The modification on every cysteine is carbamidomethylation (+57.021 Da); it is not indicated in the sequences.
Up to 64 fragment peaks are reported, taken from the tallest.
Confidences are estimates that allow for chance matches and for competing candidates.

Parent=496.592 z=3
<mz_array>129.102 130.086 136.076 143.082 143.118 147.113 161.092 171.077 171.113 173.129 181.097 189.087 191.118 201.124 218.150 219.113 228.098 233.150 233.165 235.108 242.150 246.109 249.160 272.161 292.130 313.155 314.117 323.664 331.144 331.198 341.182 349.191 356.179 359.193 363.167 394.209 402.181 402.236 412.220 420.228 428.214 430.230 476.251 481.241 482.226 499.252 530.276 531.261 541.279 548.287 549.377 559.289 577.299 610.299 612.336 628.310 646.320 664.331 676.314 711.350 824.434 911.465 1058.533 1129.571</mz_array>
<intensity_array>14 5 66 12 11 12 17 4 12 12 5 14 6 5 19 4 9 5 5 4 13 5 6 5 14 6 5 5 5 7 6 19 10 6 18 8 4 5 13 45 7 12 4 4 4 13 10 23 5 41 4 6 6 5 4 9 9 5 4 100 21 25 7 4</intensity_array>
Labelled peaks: y1 +K = 147.113 | y2 +A = 218.150 | y3 +M = 349.191 | y4 +A = 420.228 | y5 +Q = 548.287 | y6 +Y = 711.350 | y6 2+ = 356.179 | y7 +L = 824.434 | y8 +S = 911.465 | y9 +F = 1058.533 | y10 +A = 1129.571 | b2 +ST = 189.087 | b3 +G = 246.109 | b4 +L = 359.193 | b5 +A = 430.230 | b6 +F = 577.299 | b7 +S = 664.331 | y1-H2O = 129.102 | y1-NH3 = 130.086 | y2-NH3 = 201.124 | y5-NH3 = 531.261 | b2-H2O = 171.077 | b3-H2O = 228.098 | b4-H2O = 341.182 | b5-H2O = 412.220 | b6-H2O = 559.289 | b7-H2O = 646.320 | a2 = 161.092 | a4 = 331.198 | a5 = 402.236 | internal-GL-CO = 143.118 | internal-GL = 171.113 | internal-AF-CO = 191.118 | internal-AF = 219.113 | internal-FS = 235.108 | internal-GLA = 242.150 | internal-TGL = 272.161 | internal-YQ = 292.130 | internal-QAM = 331.144 | internal-YQA = 363.167 | internal-QAMA = 402.181 | internal-LYQA = 476.251 | immonium Y = 136.076
Possible sequences:
1. STGLAFSLYQAMAK, probability 99%
Modified residues: none
Chemical formula: C67H106N16O20S
Bond coverage: 12 of 13
Neutral mass: 1486.754 Da

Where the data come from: Material from Cricetulus griseus was analysed. Cleaved with trypsin. MS2 spectra: HCD, acquired on Orbitrap Eclipse.